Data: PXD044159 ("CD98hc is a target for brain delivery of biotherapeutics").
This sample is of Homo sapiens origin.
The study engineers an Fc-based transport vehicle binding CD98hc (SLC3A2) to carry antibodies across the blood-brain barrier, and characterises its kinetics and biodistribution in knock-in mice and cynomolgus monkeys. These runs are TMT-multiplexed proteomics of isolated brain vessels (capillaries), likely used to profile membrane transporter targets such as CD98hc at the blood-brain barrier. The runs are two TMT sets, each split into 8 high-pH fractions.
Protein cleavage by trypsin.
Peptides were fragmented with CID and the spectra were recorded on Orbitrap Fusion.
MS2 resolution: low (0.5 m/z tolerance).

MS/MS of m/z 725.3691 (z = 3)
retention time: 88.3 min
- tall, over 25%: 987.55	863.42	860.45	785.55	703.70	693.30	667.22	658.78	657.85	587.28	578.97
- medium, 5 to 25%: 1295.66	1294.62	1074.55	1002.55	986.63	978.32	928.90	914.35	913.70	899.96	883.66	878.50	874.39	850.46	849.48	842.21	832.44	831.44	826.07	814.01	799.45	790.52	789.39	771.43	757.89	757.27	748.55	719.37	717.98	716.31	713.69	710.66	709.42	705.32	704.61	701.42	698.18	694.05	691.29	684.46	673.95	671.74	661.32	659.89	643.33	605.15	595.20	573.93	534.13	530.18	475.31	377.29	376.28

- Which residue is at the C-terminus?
  Lysine (K)

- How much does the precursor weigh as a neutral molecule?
  The value is 2173.085 Da, the product of (m/z − 1.00728) and 3.

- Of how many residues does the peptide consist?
  17 residues.

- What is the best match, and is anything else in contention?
  TVFEALQAPAC[Carbamidomethyl]HENMVK[TMT6plex] (0.99)

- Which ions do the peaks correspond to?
  376.28 = y1 | 475.31 = y2 | 530.18 = b5-H2O | 573.93 = y7²⁺ | 643.33 = b6-H2O | 657.85 = y9²⁺ | 661.32 = b6 | 693.30 = y10²⁺ | 757.27 = y11²⁺ | 771.43 = b7-H2O | 789.39 = b7 | 790.52 = b7 isotope | 814.01 = y12²⁺ | 831.44 = y5-H2O | 849.48 = y5 or y13²⁺ | 860.45 = b8 | 899.96 = b16²⁺ | 914.35 = y14²⁺ | 986.63 = y6 | 987.55 = y15²⁺

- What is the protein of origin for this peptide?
  AP-2 complex subunit alpha-1 (AP2A1, O95782), residues 482 to 498.